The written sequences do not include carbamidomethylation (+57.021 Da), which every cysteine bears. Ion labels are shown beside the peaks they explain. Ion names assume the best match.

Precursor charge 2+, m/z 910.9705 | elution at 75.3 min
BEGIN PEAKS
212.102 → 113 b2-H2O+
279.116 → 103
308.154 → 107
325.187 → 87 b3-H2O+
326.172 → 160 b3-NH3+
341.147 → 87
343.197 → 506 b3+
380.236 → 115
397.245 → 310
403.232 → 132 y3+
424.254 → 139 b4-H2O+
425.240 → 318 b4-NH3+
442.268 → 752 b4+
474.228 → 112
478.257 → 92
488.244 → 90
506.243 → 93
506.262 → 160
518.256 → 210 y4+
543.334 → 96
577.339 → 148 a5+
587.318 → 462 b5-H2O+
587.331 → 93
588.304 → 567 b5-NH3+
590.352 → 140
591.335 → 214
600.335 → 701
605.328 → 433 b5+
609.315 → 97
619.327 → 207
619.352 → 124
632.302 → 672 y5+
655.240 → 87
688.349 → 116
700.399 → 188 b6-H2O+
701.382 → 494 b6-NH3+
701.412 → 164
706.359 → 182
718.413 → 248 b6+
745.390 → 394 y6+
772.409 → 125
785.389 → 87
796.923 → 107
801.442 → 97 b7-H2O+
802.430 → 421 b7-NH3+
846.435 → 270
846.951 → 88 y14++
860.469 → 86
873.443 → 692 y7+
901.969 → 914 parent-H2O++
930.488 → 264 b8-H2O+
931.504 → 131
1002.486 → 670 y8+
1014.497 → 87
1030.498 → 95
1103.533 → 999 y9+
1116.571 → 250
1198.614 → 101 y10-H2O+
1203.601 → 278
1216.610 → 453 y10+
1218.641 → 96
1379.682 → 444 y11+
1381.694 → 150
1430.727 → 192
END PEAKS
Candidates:
  QTLVYITEQLNDLDR - 0.99
Molecular formula: C79H129N21O28
Theoretical neutral mass: 1819.9316 Da
Mass error: -2.8 ppm
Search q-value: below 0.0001
Precursor neutral mass: 1819.926 Da
Likely co-fragmented peptide: MFIGGLSWQTTPENLK (2+), giving 279.12: b2+; 506.24: b5+; 600.34: y5+; 619.33: b6+; 706.36: b7+; 1116.57: y9+; 1203.60: y10+; 1430.73: y13+

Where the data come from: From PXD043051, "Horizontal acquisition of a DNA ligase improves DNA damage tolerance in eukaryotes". Source organism: Adineta vaga. Sample conditions: material: whole animal soluble protein extract. The protein sample was treated with trypsin for digestion. Run on timsTOF Pro.